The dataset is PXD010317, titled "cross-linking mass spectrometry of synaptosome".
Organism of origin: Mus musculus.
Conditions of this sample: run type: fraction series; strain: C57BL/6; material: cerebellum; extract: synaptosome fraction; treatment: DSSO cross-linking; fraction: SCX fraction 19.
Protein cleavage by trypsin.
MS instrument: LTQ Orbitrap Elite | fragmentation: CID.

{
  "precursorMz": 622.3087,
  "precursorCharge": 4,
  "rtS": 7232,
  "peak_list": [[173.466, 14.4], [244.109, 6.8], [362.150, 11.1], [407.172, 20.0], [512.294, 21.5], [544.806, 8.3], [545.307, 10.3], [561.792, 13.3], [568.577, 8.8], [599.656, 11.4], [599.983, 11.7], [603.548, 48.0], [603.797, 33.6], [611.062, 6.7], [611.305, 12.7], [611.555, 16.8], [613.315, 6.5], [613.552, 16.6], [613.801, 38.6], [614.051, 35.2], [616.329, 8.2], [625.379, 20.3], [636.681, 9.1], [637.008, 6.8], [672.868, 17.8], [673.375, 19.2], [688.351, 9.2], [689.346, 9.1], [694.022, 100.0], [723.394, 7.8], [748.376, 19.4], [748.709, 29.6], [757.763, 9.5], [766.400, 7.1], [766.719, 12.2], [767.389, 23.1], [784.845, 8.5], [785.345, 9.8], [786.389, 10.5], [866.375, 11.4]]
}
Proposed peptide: WGYPGEEHSVLTGDGYILSIHR (90%)
Modifications: none
Molecular formula: C113H164N30O34
Calculated mass: 2485.2026 Da
Mass error: +1.2 ppm
Bond coverage: 8 of 21
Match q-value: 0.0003
Species: Mus musculus
Neutral mass: 2485.206 Da
Annotated peaks: 512.29 y4 | 625.38 y5 | 616.33 y11^2 | 672.87 y12^2 | 599.66 y16^3 | 694.02 y19^3 | 748.38 y20^3 | 767.39 y21^3 | 244.11 b2 | 407.17 b3 | 673.38 y12^2 iso1 | 748.71 y20^3 iso1